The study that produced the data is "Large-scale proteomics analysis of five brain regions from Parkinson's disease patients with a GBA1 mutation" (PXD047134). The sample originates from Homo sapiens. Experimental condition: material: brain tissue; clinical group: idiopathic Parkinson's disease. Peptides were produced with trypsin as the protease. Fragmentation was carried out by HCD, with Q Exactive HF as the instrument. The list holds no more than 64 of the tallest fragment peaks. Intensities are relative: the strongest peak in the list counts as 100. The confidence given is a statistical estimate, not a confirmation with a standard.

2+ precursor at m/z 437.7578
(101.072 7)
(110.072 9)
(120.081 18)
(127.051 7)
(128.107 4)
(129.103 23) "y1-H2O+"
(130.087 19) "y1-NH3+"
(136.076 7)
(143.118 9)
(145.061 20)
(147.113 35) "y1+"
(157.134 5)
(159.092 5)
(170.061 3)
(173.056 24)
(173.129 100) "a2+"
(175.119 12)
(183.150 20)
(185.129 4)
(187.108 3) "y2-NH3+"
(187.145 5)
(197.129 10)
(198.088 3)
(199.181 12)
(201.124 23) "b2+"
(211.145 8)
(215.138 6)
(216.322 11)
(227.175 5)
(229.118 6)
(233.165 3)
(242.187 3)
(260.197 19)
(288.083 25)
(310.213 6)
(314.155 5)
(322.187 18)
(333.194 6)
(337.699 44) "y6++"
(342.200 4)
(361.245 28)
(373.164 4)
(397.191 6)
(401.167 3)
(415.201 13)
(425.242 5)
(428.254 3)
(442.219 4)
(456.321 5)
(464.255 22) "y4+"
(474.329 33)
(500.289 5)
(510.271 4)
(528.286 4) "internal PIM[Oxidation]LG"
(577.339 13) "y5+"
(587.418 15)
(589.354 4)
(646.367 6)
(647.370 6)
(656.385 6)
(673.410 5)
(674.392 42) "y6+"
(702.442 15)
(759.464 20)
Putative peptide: LSPIM[Oxidation]LGK
Est. probability: 0.80
Other possibilities: something else 0.20
Observed mass: 873.501 Da